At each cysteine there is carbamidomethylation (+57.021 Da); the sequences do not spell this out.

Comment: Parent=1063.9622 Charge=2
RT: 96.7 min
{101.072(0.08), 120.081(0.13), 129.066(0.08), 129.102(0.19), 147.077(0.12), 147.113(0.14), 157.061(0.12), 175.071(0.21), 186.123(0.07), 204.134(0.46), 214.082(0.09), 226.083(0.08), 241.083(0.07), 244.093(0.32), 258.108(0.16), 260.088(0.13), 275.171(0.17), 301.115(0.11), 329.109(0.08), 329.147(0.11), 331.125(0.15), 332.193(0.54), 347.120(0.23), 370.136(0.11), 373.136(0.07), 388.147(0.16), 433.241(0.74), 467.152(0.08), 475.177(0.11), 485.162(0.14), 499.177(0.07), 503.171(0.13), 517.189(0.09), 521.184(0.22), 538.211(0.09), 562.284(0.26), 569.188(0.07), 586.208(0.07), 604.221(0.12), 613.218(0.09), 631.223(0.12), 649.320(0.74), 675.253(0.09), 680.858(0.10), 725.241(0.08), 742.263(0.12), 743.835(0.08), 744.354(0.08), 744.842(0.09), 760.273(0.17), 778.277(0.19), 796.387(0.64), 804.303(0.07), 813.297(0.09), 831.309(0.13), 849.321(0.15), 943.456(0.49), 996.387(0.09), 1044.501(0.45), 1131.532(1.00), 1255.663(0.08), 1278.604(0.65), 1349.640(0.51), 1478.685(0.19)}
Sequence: SSSSGDQEAFSTFFSETGAGK 0.99
Formula: C90H131N23O37; Theoretical neutral mass: 2125.9076 Da; Error: +1.0 ppm; Intensity explained: 80%; Backbone bonds with an ion: 16 of 20; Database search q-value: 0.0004; Protein's organism: Marchantia polymorpha; Stretches of unproven order: S3-D6
Annotated peaks: y_11 at 1131.532, y_5 at 433.241, y_7 at 649.320, y_12 at 1278.604, y_8 at 796.387, y_4 at 332.193, y_13 at 1349.640, y_9 at 943.456, y_2 at 204.134, y_10 at 1044.501, b_3-18 at 244.093, y_6 at 562.284, int SSGD at 347.120, b_6 at 521.184, b_2 at 175.071, y_1-18 at 129.102, y_14 at 1478.685, y_3 at 275.171, b_8-18 at 760.273, int QE at 258.108, b_5-18 at 388.147, b_9 at 849.321, b_4-18 at 331.125, y_1 at 147.113, b_9-18 at 831.309, b_6-18 at 503.171, F immonium at 120.081, int SGD at 260.088, a_2 at 147.077, b_2-18 at 157.061, int QEA at 329.147, int GDQ at 301.115, b_10 at 996.387, Q immonium at 101.072, int GA at 129.066, y_2-18 at 186.123, int DQE at 373.136

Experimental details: The analysed material came from Marchantia polymorpha. Proteolysis: trypsin. Instrument = Q Exactive; fragmentation = HCD.